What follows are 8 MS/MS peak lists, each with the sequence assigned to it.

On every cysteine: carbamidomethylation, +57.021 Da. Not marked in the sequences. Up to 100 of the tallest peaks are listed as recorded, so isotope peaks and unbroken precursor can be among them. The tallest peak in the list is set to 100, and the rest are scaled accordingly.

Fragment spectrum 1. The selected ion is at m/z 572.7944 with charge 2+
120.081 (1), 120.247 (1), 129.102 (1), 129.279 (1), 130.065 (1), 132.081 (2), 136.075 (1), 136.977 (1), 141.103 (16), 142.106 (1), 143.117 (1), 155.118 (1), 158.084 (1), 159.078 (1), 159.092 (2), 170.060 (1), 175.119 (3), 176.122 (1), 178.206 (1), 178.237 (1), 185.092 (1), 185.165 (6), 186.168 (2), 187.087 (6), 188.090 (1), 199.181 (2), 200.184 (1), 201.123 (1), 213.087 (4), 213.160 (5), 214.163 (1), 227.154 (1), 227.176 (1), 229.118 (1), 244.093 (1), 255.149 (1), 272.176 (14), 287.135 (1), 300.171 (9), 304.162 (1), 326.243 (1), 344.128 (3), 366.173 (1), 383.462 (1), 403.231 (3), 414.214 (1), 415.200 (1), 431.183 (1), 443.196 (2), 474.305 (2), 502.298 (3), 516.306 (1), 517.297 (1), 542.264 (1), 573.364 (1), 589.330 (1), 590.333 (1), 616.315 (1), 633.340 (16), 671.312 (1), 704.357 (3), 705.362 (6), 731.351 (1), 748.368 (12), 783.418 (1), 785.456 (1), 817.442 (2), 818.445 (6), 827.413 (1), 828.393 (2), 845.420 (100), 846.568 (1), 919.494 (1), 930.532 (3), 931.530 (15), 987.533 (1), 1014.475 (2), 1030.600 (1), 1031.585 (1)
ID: LWPDMVVER, near certain
Calculated monoisotopic mass: 1143.5747 Da
Backbone bonds with an ion: 7 of 8
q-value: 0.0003
Peaks accounted for: 159.092 immonium W; 175.119 y1; 176.122 y1 isotope; 185.092 internal-PD-CO; 201.123 internal-VE-CO; 213.087 internal-PD; 229.118 internal-VE; 272.176 a2; 287.135 y2-NH3; 300.171 b2; 304.162 y2; 344.128 internal-PDM; 366.173 y6-NH3(2+); 403.231 y3; 443.196 internal-PDMV; 502.298 y4; 542.264 internal-PDMVV; 616.315 y5-NH3; 633.340 y5; 671.312 internal-PDMVVE; 748.368 y6; 827.413 y7-H2O; 828.393 y7-NH3; 845.420 y7; 1014.475 y8-NH3

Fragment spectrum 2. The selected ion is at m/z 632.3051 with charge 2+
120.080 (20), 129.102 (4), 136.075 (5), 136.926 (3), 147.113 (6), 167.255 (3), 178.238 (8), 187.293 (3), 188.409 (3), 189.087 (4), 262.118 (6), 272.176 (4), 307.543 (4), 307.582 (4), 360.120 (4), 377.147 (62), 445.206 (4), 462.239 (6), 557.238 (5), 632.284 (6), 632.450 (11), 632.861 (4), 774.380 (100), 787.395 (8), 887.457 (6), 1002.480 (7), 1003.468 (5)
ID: FNDLPMAEQAK, very likely
Calculated monoisotopic mass: 1262.5965 Da
Backbone bonds with an ion: 4 of 10
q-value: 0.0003
Peaks accounted for: 120.080 immonium F; 129.102 y1-H2O; 147.113 y1; 262.118 b2; 360.120 b3-NH3; 377.147 b3; 557.238 internal-PMAEQ; 774.380 y7; 887.457 y8; 1002.480 y9

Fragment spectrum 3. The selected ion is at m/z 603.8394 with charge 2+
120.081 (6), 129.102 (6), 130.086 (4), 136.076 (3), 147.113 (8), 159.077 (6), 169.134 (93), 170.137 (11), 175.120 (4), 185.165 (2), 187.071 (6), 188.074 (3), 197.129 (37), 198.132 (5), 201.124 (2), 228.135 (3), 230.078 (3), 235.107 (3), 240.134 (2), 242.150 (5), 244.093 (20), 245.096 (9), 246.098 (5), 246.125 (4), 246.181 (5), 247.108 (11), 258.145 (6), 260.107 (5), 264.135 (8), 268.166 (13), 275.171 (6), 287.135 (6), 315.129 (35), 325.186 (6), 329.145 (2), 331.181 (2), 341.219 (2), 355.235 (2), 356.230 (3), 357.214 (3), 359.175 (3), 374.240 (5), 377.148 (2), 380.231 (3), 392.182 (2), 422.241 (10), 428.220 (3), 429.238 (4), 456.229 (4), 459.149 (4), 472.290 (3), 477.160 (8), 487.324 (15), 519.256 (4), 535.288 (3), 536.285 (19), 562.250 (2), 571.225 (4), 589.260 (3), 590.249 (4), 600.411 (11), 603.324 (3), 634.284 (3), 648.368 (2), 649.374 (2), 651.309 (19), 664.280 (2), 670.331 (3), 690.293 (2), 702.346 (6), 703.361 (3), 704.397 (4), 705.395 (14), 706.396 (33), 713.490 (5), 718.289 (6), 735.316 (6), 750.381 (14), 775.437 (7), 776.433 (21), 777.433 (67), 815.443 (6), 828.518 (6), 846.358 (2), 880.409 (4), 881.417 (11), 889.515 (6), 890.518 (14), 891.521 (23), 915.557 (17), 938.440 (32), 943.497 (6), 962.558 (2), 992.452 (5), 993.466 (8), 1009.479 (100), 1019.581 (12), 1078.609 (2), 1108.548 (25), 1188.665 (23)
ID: QYSDLIIQVK, very likely
Calculated monoisotopic mass: 1205.6656 Da
Backbone bonds with an ion: 9 of 9
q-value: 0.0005
Peaks accounted for: 129.102 y1-H2O; 130.086 y1-NH3; 136.076 immonium Y; 147.113 y1; 246.181 y2; 264.135 a2; 356.230 y3-H2O; 357.214 y3-NH3; 374.240 y3; 477.160 b4-NH3; 487.324 y4; 589.260 b5-H2O; 590.249 b5-NH3; 600.411 y5; 702.346 b6-H2O; 713.490 y6; 815.443 b7-H2O; 828.518 y7; 915.557 y8; 943.497 b8-H2O; 1078.609 y9

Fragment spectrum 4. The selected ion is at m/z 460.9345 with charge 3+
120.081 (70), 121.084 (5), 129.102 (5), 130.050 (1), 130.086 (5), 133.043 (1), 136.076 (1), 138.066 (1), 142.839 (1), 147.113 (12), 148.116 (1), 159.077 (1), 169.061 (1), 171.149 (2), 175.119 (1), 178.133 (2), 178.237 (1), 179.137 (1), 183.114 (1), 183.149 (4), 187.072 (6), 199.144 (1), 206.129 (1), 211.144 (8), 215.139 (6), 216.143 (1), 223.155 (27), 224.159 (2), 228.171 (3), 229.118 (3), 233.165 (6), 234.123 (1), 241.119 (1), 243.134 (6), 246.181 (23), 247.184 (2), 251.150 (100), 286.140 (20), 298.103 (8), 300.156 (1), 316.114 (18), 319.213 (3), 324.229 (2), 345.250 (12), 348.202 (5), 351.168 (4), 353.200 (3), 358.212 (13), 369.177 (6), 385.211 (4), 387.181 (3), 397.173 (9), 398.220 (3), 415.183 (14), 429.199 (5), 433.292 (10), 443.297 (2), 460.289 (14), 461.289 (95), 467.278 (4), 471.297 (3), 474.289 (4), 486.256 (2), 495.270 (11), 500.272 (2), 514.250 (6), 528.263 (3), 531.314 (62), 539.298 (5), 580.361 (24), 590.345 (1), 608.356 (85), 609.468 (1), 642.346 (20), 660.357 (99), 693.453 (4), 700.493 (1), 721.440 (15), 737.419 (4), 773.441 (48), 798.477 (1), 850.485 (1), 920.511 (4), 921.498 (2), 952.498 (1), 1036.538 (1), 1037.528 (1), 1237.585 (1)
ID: HLPLFLEGEVVK, near certain
Calculated monoisotopic mass: 1379.7813 Da
Backbone bonds with an ion: 10 of 11
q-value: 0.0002
Peaks accounted for: 120.081 immonium F; 121.084 immonium F isotope; 129.102 y1-H2O; 130.086 y1-NH3; 147.113 y1; 148.116 y1 isotope; 159.077 internal-EG-CO; 169.061 internal-EG-H2O; 171.149 internal-VV-CO; 183.149 internal-LP-CO; 187.072 internal-EG; 199.144 internal-VV; 211.144 internal-LP; 215.139 internal-LE-CO; 216.143 internal-LE-CO isotope; 223.155 a2; 224.159 a2 isotope; 228.171 y2-H2O; 229.118 internal-EV; 243.134 internal-LE; 246.181 y2; 247.184 y2 isotope; 251.150 b2; 286.140 internal-GEV; 298.103 internal-EGE-H2O; 300.156 internal-LEG; 316.114 internal-EGE; 324.229 internal-LPL; 345.250 y3; 348.202 b3; 358.212 internal-PLF; 385.211 internal-GEVV; 415.183 internal-EGEV; 429.199 internal-LEGE; 471.297 internal-LPLF; 474.289 y4; 531.314 y5; 580.361 a5; 590.345 b5-H2O; 608.356 b5; 642.346 y6-H2O; 660.357 y6; 721.440 b6; 773.441 y7; 850.485 b7; 920.511 y8; 1036.538 b9

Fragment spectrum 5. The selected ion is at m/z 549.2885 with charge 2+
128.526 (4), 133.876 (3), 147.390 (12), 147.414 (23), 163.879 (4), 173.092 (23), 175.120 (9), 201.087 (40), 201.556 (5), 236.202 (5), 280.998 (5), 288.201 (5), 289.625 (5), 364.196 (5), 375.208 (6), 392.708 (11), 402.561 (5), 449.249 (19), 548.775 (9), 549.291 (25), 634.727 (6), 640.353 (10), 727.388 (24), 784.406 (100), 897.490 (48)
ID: AELGSSQLHR, near certain
Calculated monoisotopic mass: 1096.5625 Da
Backbone bonds with an ion: 5 of 9
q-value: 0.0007
Peaks accounted for: 173.092 a2; 175.120 y1; 201.087 b2; 364.196 y6(2+); 392.708 y7(2+); 449.249 y8(2+); 549.291 p(2+); 640.353 y5; 727.388 y6; 784.406 y7; 897.490 y8

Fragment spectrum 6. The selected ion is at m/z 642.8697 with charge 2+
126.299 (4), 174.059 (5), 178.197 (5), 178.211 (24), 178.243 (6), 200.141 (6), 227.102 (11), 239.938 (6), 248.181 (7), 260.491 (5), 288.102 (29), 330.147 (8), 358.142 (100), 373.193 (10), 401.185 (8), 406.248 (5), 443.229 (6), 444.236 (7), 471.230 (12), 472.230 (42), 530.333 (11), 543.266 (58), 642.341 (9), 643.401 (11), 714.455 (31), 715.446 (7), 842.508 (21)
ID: [Gln->pyro-Glu]-QFALQAIELLR, very likely
Calculated monoisotopic mass: 1283.7238 Da
Backbone bonds with an ion: 4 of 10
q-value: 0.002
Peaks accounted for: 330.147 b3; 443.229 b4; 530.333 y4; 714.455 y6; 842.508 y7

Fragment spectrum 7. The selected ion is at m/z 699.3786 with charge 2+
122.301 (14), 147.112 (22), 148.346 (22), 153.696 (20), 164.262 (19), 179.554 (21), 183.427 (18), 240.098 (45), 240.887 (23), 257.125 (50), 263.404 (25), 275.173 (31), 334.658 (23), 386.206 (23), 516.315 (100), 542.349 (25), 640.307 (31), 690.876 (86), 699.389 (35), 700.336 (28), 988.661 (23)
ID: QQQQQQILQQK, very likely
Calculated monoisotopic mass: 1396.7423 Da
Backbone bonds with an ion: 4 of 10
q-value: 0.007
Peaks accounted for: 147.112 y1; 240.098 b2-NH3; 257.125 b2; 275.173 y2; 386.206 y3-NH3; 516.315 y4; 690.876 p-NH3(2+)

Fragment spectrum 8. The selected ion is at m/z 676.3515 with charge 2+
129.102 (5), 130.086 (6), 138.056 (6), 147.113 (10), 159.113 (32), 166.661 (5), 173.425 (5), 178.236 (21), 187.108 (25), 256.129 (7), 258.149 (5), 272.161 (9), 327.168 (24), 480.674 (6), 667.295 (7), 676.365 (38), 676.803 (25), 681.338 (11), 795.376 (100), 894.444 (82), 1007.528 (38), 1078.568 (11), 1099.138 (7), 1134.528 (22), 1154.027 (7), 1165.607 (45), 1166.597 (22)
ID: SVSALVNSYQQR, near certain
Calculated monoisotopic mass: 1350.6892 Da
Backbone bonds with an ion: 6 of 11
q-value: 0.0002
Peaks accounted for: 159.113 a2; 187.108 b2; 256.129 b3-H2O; 272.161 internal-SAL; 327.168 b4-H2O; 681.338 y5; 795.376 y6; 894.444 y7; 1007.528 y8; 1078.568 y9; 1165.607 y10

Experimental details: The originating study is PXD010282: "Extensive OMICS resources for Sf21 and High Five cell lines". The study covers Spodoptera frugiperda and Trichoplusia ni. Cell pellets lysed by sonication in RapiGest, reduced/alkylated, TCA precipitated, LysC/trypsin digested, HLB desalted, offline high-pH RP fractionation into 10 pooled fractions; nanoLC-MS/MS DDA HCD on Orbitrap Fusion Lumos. Cleaved with trypsin. Multiply charged fragments may be listed at their singly charged m/z, since the data were charge-deconvoluted.